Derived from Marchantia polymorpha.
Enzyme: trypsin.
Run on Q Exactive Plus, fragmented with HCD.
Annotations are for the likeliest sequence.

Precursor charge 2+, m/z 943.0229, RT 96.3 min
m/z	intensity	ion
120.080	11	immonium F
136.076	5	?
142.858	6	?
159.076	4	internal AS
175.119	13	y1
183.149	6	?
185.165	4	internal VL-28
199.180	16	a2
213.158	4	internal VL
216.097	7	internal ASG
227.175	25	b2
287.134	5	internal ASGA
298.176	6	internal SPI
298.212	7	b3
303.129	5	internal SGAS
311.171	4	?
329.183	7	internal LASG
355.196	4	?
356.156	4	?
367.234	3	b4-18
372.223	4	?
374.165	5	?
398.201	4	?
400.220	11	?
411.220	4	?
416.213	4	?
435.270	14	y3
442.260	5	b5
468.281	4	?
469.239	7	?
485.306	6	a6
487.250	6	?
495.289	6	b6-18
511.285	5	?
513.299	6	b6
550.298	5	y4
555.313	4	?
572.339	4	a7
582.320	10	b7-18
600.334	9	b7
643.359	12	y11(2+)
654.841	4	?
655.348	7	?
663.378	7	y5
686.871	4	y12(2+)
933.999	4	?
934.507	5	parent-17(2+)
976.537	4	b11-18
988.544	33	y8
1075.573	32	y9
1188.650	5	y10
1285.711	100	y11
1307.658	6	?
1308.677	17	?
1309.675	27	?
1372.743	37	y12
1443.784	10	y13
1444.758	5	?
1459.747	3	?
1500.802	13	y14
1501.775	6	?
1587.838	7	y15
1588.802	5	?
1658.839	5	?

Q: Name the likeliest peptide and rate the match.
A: LLASGASPISPEVLDFLR
Confidence: very strong

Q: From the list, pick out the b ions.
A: b2, b3, b5, b6 and b7.

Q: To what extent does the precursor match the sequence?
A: The calculated value is m/z 943.0251, and the resulting error is -2.3 ppm.